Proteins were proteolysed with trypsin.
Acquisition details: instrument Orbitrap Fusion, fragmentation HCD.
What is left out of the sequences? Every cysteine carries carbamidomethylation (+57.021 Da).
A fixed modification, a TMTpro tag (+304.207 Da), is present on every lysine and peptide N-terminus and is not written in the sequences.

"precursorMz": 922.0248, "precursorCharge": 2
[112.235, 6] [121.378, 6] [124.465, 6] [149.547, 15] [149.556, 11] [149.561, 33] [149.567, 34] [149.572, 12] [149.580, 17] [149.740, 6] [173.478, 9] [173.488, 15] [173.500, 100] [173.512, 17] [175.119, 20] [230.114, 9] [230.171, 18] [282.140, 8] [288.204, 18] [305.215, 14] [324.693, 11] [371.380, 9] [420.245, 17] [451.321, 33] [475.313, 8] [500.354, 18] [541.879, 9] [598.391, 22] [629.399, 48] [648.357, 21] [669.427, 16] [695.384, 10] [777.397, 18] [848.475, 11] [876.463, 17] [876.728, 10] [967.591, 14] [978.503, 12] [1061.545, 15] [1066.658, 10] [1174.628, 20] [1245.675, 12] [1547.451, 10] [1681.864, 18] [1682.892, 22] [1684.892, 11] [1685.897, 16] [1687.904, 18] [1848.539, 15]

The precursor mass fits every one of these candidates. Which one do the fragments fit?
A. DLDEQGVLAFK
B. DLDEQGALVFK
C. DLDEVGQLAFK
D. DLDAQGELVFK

The answer is C.

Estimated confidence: secure
What each peak is: 305.215 intact tag, 420.245 b1, 451.321 y1, 598.391 y2, 648.357 b3, 669.427 y3, 777.397 b4, 848.475 a5, 876.463 b5, 967.591 y6, 1061.545 b7, 1066.658 y7, 1174.628 b8, 1245.675 b9